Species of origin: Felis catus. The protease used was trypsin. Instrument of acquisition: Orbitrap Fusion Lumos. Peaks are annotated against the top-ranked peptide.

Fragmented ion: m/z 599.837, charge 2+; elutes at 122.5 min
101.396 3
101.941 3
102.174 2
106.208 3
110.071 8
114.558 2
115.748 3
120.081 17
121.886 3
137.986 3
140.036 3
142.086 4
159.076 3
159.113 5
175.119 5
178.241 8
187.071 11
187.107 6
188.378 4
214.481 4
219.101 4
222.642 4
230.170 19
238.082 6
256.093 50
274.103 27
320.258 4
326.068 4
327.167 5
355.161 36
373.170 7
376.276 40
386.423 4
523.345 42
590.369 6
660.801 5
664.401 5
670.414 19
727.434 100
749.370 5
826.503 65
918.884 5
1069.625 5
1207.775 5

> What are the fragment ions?
- y1 +K(+229.16), 376.276
- y2 +F, 523.345
- y3 +F, 670.414
- y4 +G, 727.434
- y5 +V, 826.503
- b2 +DA, 187.071
- b3 +S, 274.103
- b4 +V, 373.170
- b3-18, 256.093
- b4-18, 355.161
- a2, 159.076
- internal SV-28, 159.113
- internal SV, 187.107
- Imm-F, 120.081
- intact tag, 230.170

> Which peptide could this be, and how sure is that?
DASVVGFFK(+229.16)
Confidence: 99%
Competing matches: none found

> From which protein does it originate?
Protein disulfide-isomerase (PDIA3, A0ABI8ACP4), residues 153 to 161.

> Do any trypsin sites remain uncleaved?
Missed cleavages: none.

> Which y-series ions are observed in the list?
y1, y2, y3, y4 and y5.

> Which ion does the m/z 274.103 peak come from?
The ion b3 accounts for m/z 274.103: the first 3 residues (DAS), charge 1+.